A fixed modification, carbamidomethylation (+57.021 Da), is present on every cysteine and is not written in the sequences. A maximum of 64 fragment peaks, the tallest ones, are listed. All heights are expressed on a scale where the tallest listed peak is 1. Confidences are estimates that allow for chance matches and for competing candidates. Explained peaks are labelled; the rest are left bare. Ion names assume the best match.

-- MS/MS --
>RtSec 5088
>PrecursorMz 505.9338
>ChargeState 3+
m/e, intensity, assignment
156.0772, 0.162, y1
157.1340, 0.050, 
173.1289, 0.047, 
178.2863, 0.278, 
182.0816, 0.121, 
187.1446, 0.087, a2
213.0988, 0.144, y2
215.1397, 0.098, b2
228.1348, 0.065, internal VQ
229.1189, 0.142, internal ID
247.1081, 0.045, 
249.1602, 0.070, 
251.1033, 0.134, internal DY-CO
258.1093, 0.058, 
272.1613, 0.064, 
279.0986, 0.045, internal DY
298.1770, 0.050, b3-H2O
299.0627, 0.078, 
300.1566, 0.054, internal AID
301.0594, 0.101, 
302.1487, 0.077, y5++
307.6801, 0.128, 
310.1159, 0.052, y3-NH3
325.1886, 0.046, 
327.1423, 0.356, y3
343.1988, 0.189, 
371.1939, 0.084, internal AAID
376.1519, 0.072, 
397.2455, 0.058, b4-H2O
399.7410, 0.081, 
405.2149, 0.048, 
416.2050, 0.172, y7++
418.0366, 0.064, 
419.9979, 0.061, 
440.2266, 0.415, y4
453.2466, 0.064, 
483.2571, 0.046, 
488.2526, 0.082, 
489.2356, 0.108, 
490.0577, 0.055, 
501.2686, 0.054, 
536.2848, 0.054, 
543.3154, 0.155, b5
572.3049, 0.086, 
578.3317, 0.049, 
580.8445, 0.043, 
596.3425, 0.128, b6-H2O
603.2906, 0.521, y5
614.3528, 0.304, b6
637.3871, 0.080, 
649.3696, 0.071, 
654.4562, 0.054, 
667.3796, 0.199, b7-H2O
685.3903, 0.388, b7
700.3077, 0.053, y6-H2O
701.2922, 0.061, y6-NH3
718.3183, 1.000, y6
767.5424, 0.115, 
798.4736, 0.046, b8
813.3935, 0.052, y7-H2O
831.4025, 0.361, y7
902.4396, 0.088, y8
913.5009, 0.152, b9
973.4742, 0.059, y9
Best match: ITTVQAAIDYINGH - 0.99
Precursor error: +4.4 ppm | Matched intensity: 69% | Source protein: Acyl carrier protein (acpP, P0A6B0) | Residues: 63-76 | Measured neutral mass: 1514.780 Da | Specificity: one end was not made by the enzyme | Order not shown by the fragments: I1-T2, T3-Q5

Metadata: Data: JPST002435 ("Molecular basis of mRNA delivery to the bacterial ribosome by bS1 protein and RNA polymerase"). The sample was prepared from Escherichia coli. Conditions of this sample: fraction: peptide SEC fraction 11. Enzyme used for proteolysis: trypsin. Instrument: Orbitrap Fusion Lumos, HCD.